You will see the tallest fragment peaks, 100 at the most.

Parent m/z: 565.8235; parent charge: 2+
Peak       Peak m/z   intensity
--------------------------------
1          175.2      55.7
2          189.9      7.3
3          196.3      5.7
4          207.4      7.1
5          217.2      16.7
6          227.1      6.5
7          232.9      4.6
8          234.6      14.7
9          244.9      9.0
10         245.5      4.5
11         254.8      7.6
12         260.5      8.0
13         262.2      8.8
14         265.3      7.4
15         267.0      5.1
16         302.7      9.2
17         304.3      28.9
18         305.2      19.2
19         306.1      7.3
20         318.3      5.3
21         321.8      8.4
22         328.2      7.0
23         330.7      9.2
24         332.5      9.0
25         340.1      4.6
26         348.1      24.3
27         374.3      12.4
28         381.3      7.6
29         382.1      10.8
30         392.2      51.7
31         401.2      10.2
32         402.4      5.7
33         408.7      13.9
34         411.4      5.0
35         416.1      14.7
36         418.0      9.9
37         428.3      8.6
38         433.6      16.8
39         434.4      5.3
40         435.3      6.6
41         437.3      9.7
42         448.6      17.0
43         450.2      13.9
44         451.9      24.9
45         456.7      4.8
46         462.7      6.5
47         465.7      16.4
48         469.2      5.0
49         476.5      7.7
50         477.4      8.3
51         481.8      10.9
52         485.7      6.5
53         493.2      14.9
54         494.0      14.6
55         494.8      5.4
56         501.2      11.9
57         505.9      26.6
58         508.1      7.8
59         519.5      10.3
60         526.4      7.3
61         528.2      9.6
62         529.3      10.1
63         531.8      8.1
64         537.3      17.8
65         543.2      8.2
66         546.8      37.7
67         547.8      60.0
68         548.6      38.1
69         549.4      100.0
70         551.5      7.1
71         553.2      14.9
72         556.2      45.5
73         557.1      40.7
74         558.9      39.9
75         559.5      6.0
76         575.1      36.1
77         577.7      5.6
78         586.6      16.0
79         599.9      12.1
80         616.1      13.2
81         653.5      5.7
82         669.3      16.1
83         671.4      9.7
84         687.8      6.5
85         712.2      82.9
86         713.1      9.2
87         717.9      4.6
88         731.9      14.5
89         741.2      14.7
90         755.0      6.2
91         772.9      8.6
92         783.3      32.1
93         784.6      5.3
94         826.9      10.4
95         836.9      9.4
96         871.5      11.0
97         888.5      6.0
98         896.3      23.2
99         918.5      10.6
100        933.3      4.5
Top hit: SFLAHPAFIK
Match confidence: very high, 99%
Other candidates: none found
Elemental formula: C56H83N13O12; Precursor mass error: +3.6 ppm; Backbone bonds with an ion: 4 of 9; Order taken from the database: S1-F2, P6-K10
Ions assigned: y6+ = 712.2 | y7++ = 392.2 | b5+ = 556.2 | y5+ = 575.1 | y7+ = 783.3 | b3+ = 348.1 | y8+ = 896.3 | y8++ = 448.6 | y6+ M+1 = 713.1

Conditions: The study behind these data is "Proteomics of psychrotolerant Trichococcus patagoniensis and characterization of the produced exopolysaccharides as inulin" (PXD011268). The sample is from Trichococcus patagoniensis. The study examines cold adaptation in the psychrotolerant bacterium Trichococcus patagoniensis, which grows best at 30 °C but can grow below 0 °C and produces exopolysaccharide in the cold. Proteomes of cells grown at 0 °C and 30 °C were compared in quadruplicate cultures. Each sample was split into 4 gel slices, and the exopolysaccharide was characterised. Cells lysed by French press; 40 µg protein run briefly on SDS gel, Coomassie stained, reduced and carbamidomethylated, cut into 4 slices, in-gel trypsin digestion; nanoLC–LTQ-Orbitrap XL MS/MS. Recorded for this sample: strain: DSM 18806T; material: cells; treatment: growth at 30 °C; extract: French press lysate, in-gel tryptic digest; fraction: gel slice b. The peptides result from digestion with trypsin. Precursor fragmentation: CID. The fragment scans are low resolution (about ±0.5 m/z).